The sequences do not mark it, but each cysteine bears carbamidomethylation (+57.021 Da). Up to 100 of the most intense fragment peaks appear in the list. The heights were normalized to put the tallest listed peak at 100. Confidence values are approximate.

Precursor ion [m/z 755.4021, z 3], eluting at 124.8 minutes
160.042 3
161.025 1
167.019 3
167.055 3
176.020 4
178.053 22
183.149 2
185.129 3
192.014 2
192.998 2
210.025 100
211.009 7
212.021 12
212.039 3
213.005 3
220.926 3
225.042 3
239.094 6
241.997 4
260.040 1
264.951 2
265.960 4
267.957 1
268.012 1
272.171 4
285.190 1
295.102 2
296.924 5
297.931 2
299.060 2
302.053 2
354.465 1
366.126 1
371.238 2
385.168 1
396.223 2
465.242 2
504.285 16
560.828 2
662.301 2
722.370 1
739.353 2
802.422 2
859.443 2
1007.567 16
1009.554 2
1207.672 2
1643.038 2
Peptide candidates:
1. LAVCSMPIGQSLPSH[+15.9949]SVIVPR (outside chance, 35%)
Precursor neutral mass: 2263.184 Da
Fragment assignments: b2 at 185.129; y2 at 272.171; y3 at 371.238; y9^2 at 504.285; y10^2 at 560.828; b6 at 662.301; y9 at 1007.567; y11 at 1207.672

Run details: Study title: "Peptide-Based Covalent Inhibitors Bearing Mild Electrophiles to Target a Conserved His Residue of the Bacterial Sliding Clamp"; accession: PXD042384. This one is from Escherichia coli. Pull-down proteins precipitated in methanol/ammonium acetate, reduced with DTT, alkylated with iodoacetamide, trypsin-digested; nanoLC C18 145-min gradient on Q Exactive Plus, positive mode, DDA top 10 HCD. Proteins were digested with trypsin.